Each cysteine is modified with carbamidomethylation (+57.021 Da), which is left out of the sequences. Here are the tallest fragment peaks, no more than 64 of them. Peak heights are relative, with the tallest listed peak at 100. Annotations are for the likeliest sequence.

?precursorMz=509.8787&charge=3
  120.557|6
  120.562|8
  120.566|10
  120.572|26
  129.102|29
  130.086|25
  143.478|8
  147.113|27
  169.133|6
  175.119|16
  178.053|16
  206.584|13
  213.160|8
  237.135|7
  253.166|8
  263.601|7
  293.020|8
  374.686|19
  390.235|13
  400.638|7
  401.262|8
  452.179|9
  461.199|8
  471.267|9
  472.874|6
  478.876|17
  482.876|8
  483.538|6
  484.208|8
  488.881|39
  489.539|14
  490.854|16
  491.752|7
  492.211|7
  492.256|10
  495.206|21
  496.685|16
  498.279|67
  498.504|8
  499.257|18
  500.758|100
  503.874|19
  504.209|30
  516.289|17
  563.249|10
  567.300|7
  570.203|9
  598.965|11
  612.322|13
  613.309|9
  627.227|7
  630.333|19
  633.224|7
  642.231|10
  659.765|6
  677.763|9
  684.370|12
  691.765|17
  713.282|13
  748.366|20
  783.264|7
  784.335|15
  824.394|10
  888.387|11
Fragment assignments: none
Proposed peptides: unassigned
Neutral mass: 1526.614 Da

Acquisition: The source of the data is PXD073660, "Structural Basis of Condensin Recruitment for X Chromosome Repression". The material is from Caenorhabditis elegans. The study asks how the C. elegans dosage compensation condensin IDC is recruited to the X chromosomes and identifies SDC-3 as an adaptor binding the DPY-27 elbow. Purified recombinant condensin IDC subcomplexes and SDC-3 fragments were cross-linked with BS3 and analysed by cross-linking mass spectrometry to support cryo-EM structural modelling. The digesting enzyme was trypsin. Data were collected on Orbitrap Ascend.